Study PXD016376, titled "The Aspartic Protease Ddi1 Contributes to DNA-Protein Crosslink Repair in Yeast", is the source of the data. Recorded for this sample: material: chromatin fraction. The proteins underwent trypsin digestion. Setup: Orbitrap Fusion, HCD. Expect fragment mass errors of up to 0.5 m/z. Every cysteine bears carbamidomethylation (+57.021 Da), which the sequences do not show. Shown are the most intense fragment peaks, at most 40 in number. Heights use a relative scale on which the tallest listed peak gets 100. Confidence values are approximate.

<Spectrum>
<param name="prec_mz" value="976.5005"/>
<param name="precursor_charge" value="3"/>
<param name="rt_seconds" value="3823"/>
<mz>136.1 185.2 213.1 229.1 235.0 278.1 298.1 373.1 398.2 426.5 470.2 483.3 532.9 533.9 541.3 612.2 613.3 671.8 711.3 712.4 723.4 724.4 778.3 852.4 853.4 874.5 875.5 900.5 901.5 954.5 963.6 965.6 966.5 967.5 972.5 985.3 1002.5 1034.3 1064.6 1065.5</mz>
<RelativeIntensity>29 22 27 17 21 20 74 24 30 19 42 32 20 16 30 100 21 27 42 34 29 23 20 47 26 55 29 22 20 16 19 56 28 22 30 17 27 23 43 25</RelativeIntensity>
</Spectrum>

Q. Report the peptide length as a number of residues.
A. 25 residues.

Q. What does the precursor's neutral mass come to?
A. 2926.480 Da; that is (m/z − 1.00728) times 3.

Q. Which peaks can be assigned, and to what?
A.
m/z 185.2: y1
m/z 298.1: y2
m/z 470.2: y4
m/z 541.3: y5
m/z 612.2: y6
m/z 711.3: y7
m/z 874.5: y8
m/z 1002.5: y9
m/z 723.4: b6
m/z 852.4: b7
m/z 965.6: b8
m/z 483.3: b8^2+
m/z 1064.6: b9
m/z 532.9: b9^2+
m/z 671.8: b11^2+
m/z 778.3: b13^2+
m/z 963.6: b16^2+
m/z 954.5: b16-H2O^2+
m/z 136.1: immonium Y
m/z 613.3: y6 13C
m/z 853.4: b7 13C
m/z 966.5: b8 13C
m/z 1065.5: b9 13C

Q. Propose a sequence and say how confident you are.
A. R[+10.0083]TGWLVEIVNYNVENQQYVAAGDLR[+10.0083], probability 0.99

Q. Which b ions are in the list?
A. b6, b7, b8, b9, b11, b13 and b16.

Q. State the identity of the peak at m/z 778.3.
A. That peak, m/z 778.3, is b13^2+: the first 13 residues (RTGWLVEIVNYNV), charge 2+.

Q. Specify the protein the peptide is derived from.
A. Fatty acid synthase subunit beta (FAS1, P07149), residues 1881 to 1905.